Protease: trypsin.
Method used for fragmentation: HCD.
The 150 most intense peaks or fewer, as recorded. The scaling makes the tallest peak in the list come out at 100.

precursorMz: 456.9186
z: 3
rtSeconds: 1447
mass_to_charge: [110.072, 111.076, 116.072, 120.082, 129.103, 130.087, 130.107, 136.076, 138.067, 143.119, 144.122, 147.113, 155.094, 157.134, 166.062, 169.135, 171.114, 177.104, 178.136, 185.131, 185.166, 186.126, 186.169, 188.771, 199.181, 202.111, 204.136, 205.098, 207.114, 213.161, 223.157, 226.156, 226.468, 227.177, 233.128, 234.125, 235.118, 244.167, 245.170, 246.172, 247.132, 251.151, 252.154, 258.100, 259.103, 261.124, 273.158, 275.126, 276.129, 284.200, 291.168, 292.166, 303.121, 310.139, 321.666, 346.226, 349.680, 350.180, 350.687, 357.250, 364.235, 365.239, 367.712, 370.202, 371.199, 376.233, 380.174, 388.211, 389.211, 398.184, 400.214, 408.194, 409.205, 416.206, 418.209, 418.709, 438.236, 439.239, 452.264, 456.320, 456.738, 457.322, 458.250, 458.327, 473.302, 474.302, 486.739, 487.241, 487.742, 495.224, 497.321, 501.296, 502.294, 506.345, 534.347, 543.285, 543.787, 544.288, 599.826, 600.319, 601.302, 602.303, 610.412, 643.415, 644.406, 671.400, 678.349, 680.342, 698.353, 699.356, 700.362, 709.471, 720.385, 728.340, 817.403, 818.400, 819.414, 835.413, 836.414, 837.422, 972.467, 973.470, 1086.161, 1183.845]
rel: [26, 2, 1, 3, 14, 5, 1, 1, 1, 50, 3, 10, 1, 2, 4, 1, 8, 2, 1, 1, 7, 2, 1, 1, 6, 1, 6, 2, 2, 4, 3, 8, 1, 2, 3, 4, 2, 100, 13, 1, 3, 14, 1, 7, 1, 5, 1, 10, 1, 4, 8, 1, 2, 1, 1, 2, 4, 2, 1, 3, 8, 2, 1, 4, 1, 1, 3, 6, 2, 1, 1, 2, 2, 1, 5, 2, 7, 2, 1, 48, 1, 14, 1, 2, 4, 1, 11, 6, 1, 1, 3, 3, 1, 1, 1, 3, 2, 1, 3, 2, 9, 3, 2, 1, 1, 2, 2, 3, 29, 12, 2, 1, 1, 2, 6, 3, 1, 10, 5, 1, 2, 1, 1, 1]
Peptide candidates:
1) GLILHHPYFSGK, 0.99
Modifications: none
Chemical formula: C66H97N17O15
Monoisotopic mass: 1367.7350 Da
Error: -0.8 ppm
Cleavages seen: 10 of 11
Assignments: 147.113 y1+; 204.136 y2+; 291.168 y3+; 438.236 y4+; 601.302 y5+; 698.353 y6+; 349.680 y6++; 835.413 y7+; 418.209 y7++; 972.467 y8+; 486.739 y8++; 543.285 y9++; 599.826 y10++; 171.114 b2+; 284.200 b3+; 534.347 b5+; 671.400 b6+; 129.103 y1-H2O+; 130.087 y1-NH3+; 186.126 y2-H2O+; 273.158 y3-H2O+; 680.342 y6-H2O+; 817.403 y7-H2O+; 409.205 y7-H2O++; 143.119 a2+; 506.345 a5+; 199.181 internal-LI-CO; 223.157 internal-LH-CO; 227.177 internal-LI; 233.128 internal-PY-CO; 235.118 internal-HP; 247.132 internal-HH-CO; 251.151 internal-LH; 261.124 internal-PY; 275.126 internal-HH; 364.235 internal-ILH; 388.211 internal-LHH; 398.184 internal-HPY; 408.194 internal-PYF; 495.224 internal-PYFS; 501.296 internal-ILHH; 110.072 immonium H; 120.082 immonium F; 136.076 immonium Y; 111.076 immonium H isotope; 130.107 y1-H2O+ isotope; 144.122 a2+ isotope; 252.154 internal-LH isotope; 276.129 internal-HH isotope; 350.180 y6++ isotope; 365.239 internal-ILH isotope; 389.211 internal-LHH isotope; 418.709 y7++ isotope; 439.239 y4+ isotope; 487.241 y8++ isotope; 487.742 y8++ 2nd isotope; 543.787 y9++ isotope; 544.288 y9++ 2nd isotope; 602.303 y5+ isotope; 699.356 y6+ isotope; 700.362 y6+ 2nd isotope; 818.400 y7-H2O+ isotope; 836.414 y7+ isotope; 837.422 y7+ 2nd isotope; 973.470 y8+ isotope